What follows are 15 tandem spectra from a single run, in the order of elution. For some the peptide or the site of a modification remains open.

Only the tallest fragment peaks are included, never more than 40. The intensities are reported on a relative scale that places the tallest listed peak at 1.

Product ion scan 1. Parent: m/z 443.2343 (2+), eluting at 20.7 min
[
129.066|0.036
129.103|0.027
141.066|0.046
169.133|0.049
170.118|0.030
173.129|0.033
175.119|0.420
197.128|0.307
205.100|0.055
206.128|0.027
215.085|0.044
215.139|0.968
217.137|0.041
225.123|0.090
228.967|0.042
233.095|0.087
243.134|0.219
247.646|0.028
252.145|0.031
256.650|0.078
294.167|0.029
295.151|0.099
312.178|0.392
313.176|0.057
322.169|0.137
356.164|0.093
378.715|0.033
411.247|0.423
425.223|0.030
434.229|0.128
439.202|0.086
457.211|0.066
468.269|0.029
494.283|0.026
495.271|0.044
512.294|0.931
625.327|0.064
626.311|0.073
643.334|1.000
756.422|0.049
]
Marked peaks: y5 at 643.334 | a2 at 215.139 | y4 at 512.294 | y3 at 411.247 | y1 at 175.119 | y2 at 312.178 | b2 at 243.134 | y5^2 at 322.169 | parent-H2O^2 at 434.229 | y2-NH3 at 295.151 | b3-H2O at 356.164 | b2-H2O at 225.123 | internal MT at 233.095 | y4^2 at 256.650 | y5-NH3 at 626.311 | b4-H2O at 457.211 | y5-H2O at 625.327 | internal MT-CO at 205.100 | y6 at 756.422 | y4-NH3 at 495.271 | internal MT-H2O at 215.085 | y6^2 at 378.715 | y2-H2O at 294.167 | y4-H2O^2 at 247.646 | y4-H2O at 494.283
First choice: ELMTVHR
Probability: 98%
Other possibilities: -
PTMs: none
Residues the ladder does not order: none

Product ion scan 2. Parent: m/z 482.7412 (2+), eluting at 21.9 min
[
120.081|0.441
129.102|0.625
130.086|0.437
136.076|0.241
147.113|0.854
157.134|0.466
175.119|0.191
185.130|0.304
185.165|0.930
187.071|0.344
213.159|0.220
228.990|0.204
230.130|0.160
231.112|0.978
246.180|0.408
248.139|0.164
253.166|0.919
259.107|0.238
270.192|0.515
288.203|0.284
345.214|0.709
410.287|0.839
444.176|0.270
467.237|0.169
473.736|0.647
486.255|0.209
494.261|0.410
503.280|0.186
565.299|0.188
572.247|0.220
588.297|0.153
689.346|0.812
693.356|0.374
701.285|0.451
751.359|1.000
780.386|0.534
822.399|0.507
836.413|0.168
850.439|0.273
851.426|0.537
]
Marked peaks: y1 at 147.113 | y6 at 689.346 | parent-H2O^2 at 473.736 | y1-H2O at 129.102 | b6-H2O at 701.285 | F immonium at 120.081 | y1-NH3 at 130.086 | y2 at 246.180 | b2-NH3 at 259.107 | b5-H2O at 572.247 | y4-NH3 at 486.255 | y4 at 503.280 | y7 at 836.413 | a2 at 248.139
First choice: QFGEQEVK
Probability: 95%
Other possibilities: -
PTMs: none
Residues the ladder does not order: G3-E4, Q5-E6

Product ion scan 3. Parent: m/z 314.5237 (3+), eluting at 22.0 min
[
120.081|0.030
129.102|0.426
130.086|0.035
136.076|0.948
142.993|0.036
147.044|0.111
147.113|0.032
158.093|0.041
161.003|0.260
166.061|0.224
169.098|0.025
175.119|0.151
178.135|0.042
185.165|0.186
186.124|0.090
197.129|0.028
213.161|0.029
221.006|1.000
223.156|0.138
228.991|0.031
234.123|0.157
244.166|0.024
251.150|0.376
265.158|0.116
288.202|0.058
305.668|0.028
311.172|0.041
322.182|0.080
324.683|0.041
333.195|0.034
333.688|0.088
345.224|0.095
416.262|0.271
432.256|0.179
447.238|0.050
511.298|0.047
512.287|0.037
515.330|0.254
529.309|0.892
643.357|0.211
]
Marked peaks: y1-H2O at 129.102 | y5 at 643.357 | y5^2 at 322.182 | y3 at 447.238 | y1-NH3 at 130.086 | y2 at 333.195 | y1 at 147.113
First choice: IGKPVNWK
Probability: 80%
Other possibilities: -

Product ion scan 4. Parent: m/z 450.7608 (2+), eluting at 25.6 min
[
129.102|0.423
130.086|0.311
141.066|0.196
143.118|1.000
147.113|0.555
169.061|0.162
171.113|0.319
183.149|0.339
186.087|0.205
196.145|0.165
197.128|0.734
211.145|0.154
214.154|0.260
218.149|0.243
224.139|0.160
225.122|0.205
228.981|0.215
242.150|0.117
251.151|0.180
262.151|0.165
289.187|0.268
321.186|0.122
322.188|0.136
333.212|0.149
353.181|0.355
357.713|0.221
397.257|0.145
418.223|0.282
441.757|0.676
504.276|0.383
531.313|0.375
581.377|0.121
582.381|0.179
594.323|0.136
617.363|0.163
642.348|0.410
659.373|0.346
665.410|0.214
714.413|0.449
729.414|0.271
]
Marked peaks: parent-H2O^2 at 441.757 | y1 at 147.113 | y1-H2O at 129.102 | y6-NH3 at 642.348 | y5 at 531.313 | b3-NH3 at 353.181 | y6 at 659.373 | y1-NH3 at 130.086 | y3 at 289.187 | a2 at 214.154 | y2 at 218.149 | b2-NH3 at 225.122 | b2-H2O at 224.139 | b5-H2O at 594.323 | y6-H2O^2 at 321.186 | b2 at 242.150
First choice: QLQLEAAK
Probability: 95%
Other possibilities: -
PTMs: none
Residues the ladder does not order: Q1-L2, L4-E5

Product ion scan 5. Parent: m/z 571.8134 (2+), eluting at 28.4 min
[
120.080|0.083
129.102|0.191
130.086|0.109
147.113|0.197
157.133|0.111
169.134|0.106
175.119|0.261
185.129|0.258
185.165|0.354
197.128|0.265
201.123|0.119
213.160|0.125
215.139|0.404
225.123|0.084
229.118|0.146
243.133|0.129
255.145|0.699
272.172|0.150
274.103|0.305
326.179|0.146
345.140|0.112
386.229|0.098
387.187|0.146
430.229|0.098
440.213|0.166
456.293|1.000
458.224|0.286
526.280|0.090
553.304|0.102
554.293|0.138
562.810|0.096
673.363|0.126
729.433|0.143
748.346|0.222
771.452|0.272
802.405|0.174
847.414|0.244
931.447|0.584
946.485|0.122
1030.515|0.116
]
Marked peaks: a2 at 215.139 | y6 at 771.452 | y1 at 147.113 | y1-H2O at 129.102 | b7-H2O^2 at 440.213 | y4-NH3^2 at 272.172 | b2 at 243.133 | y1-NH3 at 130.086 | y6^2 at 386.229 | parent-H2O^2 at 562.810 | b2-H2O at 225.123
First choice: ELEPNKWVK
Probability: 55%
Other possibilities: -

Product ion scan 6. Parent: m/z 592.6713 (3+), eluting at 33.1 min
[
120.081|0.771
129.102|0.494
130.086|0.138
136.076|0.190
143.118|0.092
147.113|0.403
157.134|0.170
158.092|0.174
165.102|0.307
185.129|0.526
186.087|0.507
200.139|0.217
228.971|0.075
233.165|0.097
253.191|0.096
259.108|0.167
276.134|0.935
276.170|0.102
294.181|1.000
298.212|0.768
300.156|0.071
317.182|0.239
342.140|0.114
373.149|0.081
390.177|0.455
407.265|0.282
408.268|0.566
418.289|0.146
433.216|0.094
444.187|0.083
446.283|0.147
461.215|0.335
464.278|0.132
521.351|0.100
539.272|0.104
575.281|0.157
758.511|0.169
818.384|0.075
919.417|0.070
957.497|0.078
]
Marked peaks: y1-H2O at 129.102 | y1 at 147.113 | Y immonium at 136.076 | y7 at 758.511 | y1-NH3 at 130.086 | b7 at 818.384 | b5-H2O^2 at 300.156 | b8 at 919.417
First choice: RPEAYSNTVTGVLLKK
Probability: 80%
Other possibilities: -

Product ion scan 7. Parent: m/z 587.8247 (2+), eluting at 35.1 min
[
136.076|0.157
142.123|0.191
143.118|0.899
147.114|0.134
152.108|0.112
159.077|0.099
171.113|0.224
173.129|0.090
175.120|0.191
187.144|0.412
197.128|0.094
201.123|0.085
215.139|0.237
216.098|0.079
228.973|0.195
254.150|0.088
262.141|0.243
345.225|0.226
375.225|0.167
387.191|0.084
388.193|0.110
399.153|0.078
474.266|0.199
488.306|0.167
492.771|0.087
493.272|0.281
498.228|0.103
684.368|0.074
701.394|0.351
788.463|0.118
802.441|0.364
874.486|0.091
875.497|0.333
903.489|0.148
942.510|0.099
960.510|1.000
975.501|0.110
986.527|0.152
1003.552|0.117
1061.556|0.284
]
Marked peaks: y9 at 960.510 | internal GL-CO at 143.118 | a2 at 187.144 | y7 at 802.441 | y10 at 1061.556 | b2 at 215.139 | y3 at 345.225 | internal GL at 171.113 | y4 at 474.266 | y1 at 175.120 | y8 at 903.489 | internal TG at 159.077 | y9-H2O at 942.510 | b2-H2O at 197.128 | b3-H2O at 254.150 | internal TN at 216.098
First choice: LTGTTNLEGLR
Probability: 99%
Other possibilities: -
PTMs: none
Residues the ladder does not order: T5-L7, G9-L10

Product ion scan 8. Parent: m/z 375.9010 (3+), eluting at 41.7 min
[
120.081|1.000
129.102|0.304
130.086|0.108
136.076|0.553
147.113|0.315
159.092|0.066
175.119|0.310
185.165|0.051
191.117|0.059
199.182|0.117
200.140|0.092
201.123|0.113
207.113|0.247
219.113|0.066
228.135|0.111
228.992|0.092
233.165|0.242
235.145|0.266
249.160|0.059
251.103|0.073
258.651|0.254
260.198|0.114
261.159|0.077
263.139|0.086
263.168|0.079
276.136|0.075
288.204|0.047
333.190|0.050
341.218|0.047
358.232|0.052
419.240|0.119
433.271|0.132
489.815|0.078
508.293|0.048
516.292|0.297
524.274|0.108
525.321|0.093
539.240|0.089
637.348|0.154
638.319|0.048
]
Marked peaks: F immonium at 120.081 | y1 at 175.119 | a2 at 233.165 | y7^2 at 433.271 | y4 at 525.321 | y4^2 at 263.168 | y8^2 at 489.815 | b2 at 261.159 | y4-NH3 at 508.293 | internal LNL at 341.218
First choice: FLNLLPPRR
Probability: 65%
Other possibilities: -

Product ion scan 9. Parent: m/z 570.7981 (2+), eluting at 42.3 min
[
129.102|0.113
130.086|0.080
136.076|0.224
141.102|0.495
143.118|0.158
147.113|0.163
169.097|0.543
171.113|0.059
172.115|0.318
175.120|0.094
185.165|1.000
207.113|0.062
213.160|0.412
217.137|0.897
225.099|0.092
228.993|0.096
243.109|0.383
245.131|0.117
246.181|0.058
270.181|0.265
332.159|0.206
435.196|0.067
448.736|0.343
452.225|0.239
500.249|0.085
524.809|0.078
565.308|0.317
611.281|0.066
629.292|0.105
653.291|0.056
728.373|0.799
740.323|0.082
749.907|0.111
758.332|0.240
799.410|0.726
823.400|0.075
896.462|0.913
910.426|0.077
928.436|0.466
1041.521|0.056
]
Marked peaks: nothing assigned
First choice: no confident match

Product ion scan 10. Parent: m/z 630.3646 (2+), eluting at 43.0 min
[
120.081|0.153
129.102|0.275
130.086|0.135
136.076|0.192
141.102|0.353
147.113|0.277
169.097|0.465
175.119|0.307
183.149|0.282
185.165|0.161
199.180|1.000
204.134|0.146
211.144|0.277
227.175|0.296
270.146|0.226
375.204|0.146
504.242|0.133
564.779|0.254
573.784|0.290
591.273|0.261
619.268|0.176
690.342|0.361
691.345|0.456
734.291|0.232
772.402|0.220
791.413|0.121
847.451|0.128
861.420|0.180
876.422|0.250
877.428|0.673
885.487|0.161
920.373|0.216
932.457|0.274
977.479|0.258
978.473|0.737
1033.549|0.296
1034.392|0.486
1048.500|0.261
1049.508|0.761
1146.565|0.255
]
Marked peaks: a2 at 199.180 | b2 at 227.175 | y10 at 1033.549 | y1 at 147.113 | y1-H2O at 129.102 | y2 at 204.134 | y1-NH3 at 130.086 | y8 at 847.451
First choice: LISVESTNIVGK
Probability: 70%
Other possibilities: -

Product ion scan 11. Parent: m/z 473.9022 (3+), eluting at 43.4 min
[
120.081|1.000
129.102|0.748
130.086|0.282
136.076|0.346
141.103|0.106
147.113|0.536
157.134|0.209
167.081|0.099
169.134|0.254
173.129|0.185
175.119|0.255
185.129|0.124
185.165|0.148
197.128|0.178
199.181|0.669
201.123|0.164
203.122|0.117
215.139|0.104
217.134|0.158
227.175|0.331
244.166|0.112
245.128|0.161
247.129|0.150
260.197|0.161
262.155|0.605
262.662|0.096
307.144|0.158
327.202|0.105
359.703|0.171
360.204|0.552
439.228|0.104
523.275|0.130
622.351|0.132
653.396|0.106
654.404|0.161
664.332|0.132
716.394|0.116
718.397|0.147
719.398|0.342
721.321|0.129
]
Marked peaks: F immonium at 120.081 | y1-H2O at 129.102 | y1 at 147.113 | y1-NH3 at 130.086 | a2 at 173.129 | b2 at 201.123 | y2 at 307.144 | y6 at 721.321 | b4 at 439.228
First choice: SLHTLFGDELC(cam)K
Probability: 85%
Other possibilities: -
PTMs: carbamidomethylation on C11
Residues the ladder does not order: S1-L2, H3-T4, L5-F6, G7-L10

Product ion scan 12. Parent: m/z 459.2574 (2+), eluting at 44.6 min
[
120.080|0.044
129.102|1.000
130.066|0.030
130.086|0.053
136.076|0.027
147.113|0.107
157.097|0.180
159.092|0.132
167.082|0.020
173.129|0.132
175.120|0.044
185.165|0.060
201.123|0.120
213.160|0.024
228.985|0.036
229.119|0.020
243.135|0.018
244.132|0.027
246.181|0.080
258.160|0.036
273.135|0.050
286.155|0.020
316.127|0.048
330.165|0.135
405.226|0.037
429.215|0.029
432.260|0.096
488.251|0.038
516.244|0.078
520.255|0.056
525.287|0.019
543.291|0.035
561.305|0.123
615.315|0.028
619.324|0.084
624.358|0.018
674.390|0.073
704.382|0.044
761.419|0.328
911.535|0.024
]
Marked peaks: a2 at 129.102 | y6 at 761.419 | b2 at 157.097 | internal SLE at 330.165 | internal SL-CO at 173.129 | W immonium at 159.092 | y4 at 561.305 | internal SL at 201.123 | y1 at 147.113 | y3 at 432.260 | y2 at 246.181 | internal SLEW at 516.244 | y5 at 674.390 | y1-NH3 at 130.086 | internal EW at 316.127 | internal WV-CO at 258.160 | y4-H2O at 543.291 | internal LEW at 429.215 | b3 at 244.132 | internal WV at 286.155 | internal LE at 243.135
First choice: GVSLEWVK
Probability: 95%
Other possibilities: -
PTMs: none
Residues the ladder does not order: G1-V2

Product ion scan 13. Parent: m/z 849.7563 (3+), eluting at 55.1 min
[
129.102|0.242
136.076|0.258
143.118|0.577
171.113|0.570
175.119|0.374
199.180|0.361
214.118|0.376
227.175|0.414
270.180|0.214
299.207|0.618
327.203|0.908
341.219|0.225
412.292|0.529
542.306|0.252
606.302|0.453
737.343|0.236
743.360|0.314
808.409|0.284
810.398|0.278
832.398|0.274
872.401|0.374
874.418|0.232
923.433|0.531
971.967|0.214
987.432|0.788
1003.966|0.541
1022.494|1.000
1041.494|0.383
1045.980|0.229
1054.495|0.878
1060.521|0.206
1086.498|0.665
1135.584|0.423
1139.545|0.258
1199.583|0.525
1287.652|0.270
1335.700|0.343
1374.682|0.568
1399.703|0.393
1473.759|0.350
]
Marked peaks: nothing assigned
First choice: no reliable match

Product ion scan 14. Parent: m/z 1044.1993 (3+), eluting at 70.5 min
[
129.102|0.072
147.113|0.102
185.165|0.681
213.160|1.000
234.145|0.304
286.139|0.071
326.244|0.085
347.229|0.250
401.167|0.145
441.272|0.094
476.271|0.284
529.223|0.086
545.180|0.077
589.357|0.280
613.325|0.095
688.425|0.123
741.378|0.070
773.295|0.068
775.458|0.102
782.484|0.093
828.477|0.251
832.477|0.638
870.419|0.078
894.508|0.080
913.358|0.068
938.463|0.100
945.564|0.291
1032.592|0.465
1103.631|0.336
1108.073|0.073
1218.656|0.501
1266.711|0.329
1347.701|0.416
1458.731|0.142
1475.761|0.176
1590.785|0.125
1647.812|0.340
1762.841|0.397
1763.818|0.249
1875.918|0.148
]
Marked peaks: nothing assigned
First choice: unassigned

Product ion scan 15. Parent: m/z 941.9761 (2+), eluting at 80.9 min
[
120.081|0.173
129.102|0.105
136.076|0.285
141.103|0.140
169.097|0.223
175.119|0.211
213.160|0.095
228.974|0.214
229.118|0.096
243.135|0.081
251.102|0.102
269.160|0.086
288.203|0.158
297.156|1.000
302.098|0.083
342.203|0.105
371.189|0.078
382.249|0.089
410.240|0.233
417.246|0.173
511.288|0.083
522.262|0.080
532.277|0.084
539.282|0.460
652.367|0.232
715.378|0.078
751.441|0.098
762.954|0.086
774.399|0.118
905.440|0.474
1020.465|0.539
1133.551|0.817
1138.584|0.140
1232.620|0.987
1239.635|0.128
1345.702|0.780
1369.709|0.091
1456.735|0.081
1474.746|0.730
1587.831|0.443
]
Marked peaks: nothing assigned
First choice: not identified

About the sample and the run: Experimental condition: organism: Metallosphaera javensis and Candidatus Micrarchaeota ARM-1; material: whole cells; treatment: co-culture with symbiont ARM-1. Proteins were subjected to digestion with trypsin. Fragmentation was carried out by HCD, with Orbitrap Exploris 480 as the instrument.